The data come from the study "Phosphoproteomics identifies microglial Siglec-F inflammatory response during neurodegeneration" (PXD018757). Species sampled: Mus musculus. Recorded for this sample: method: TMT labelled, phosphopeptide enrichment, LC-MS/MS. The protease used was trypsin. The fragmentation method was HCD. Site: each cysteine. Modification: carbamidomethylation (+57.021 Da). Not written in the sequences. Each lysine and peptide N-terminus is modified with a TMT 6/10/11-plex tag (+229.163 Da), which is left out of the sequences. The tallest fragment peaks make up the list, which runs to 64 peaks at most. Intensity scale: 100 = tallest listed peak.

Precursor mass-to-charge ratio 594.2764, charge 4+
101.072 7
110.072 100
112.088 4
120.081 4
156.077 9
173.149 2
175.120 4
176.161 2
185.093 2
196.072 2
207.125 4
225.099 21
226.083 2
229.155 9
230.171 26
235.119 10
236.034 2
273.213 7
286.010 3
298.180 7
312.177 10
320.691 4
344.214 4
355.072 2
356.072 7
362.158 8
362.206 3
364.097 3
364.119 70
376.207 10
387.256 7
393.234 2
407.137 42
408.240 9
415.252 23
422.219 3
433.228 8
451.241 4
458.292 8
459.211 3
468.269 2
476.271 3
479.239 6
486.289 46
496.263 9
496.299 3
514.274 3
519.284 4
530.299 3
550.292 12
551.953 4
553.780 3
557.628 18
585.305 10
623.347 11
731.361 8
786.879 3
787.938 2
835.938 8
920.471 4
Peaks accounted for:
m/z 156.077: y1 +H
m/z 344.214: b1 +N
m/z 415.252: b2 +A
m/z 486.289: b3 +A
m/z 623.347: b4 +H
m/z 312.177: b4++
m/z 376.207: b5++ +Q
m/z 433.228: b6++ +N
m/z 408.240: b7+++ +K
m/z 476.271: b9+++ +FG
m/z 519.284: b10+++ +E
m/z 835.938: b11++ +D
m/z 557.628: b11+++
m/z 225.099: y2-H3PO4
m/z 362.158: y3-H3PO4
m/z 459.211: y4-H3PO4
m/z 387.256: a2
m/z 458.292: a3
m/z 207.125: int PH-CO
m/z 235.119: int PH
m/z 101.072: immonium Q
m/z 110.072: immonium H
m/z 120.081: immonium F
m/z 230.171: intact tag
Proposed peptide: NAAHQNKFGEDM[Oxidation]PHS[Phospho]H
Estimated confidence: very strong, 99%
Modifications: oxidation on M12 and phosphorylation on S15
Chemical formula: C92[13C]8H151N28[15N]2O33PS
Monoisotopic mass: 2373.0727 Da
Precursor mass error: +1.6 ppm
Intensity explained: 58%
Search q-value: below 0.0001
Measured neutral mass: 2373.076 Da
Order not shown by the fragments: F8-G9, M12-S15